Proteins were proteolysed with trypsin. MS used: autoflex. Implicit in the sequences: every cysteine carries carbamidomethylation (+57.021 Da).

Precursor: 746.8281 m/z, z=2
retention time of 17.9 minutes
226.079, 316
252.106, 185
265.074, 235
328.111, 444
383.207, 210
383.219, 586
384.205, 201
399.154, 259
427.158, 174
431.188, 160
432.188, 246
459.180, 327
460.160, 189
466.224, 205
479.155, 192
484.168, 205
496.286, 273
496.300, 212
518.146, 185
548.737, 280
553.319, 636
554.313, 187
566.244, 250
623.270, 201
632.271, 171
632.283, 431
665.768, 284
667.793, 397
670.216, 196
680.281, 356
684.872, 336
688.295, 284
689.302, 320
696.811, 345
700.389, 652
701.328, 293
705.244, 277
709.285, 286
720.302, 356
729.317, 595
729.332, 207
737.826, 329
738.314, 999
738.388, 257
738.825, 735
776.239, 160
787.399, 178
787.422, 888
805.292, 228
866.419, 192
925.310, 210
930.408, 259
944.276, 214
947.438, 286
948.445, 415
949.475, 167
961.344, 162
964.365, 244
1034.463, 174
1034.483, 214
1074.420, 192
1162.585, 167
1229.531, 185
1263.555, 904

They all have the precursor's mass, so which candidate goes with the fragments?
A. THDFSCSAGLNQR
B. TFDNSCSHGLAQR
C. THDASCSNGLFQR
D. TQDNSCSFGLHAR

Best fit: D

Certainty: 99%
Fragment matches:
  328.11 b3-NH3
  383.22 y3
  431.19 a4
  459.18 b4
  496.30 y4
  553.32 y5
  623.27 y11-H2O(2+)
  632.28 y11(2+)
  700.39 y6
  737.83 precursor-H2O(2+)
  738.31 precursor-NH3(2+)
  787.42 y7
  1034.48 y9
  1263.56 y11